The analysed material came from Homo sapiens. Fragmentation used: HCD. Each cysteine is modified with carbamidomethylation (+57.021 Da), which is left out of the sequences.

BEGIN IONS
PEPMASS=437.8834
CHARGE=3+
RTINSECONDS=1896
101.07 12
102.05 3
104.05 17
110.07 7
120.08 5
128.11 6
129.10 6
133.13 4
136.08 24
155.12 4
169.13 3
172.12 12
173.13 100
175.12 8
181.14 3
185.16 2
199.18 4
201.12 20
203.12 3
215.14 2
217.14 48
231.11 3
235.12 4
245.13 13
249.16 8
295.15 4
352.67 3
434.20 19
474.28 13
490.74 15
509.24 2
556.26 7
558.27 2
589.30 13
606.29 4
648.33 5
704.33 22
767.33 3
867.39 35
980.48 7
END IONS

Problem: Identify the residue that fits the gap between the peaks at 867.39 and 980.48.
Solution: A gap of 113.09 fits leucine or isoleucine (L/I), residue mass 113.08.

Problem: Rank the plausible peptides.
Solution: TVMLYDDGNKR, probability 99%

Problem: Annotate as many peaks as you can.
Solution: {"104.05": "imm M", "136.08": "imm Y", "173.13": "a2", "175.12": "y1", "201.12": "b2", "203.12": "internal VM-CO", "217.14": "internal ML-CO", "231.11": "internal VM", "245.13": "internal ML", "295.15": "y5++", "352.67": "y6++", "434.20": "y7++", "474.28": "y4", "490.74": "y8++", "556.26": "y9++", "589.30": "y5", "704.33": "y6", "867.39": "y7", "980.48": "y8"}

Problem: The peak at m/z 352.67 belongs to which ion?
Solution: That peak, m/z 352.67, is y6++: the last 6 residues (DDGNKR), charge 2+.

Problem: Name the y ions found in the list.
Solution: y1, y4, y5, y6, y7, y8 and y9.

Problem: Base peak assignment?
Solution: mz=173.13; ion=a2; description=the first 2 residues (TV), charge 1+, minus CO